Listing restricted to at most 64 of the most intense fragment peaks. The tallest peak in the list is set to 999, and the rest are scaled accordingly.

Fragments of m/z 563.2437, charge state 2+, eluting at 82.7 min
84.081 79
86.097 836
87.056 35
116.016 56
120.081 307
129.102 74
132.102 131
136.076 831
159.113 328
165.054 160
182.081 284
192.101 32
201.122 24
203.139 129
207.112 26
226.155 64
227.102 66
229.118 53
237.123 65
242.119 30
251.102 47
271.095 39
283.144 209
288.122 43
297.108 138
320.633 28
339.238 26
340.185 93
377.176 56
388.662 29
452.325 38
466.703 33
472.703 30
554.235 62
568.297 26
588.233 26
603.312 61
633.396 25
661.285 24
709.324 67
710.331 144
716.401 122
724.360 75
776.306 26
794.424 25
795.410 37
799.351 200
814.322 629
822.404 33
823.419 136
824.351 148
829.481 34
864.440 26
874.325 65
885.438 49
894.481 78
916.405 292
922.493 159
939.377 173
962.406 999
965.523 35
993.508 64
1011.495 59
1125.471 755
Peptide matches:
- SVDLMDDYPA	low
Neutral mass: 1124.473 Da
Interpreted peaks:
- immonium L/I, 86.10
- immonium Y, 136.08
- a2, 159.11
- p-H2O^2+, 554.24
- b6, 661.29
- b7, 776.31
- y7, 824.35
- b8, 939.38
- p, 1125.47

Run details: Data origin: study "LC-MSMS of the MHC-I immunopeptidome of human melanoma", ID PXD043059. Origin (species): Homo sapiens. Conditions of this sample: extract: MHC class I immunoprecipitated peptides. The samples were not digested with a protease. Acquisition was done on orbitrap.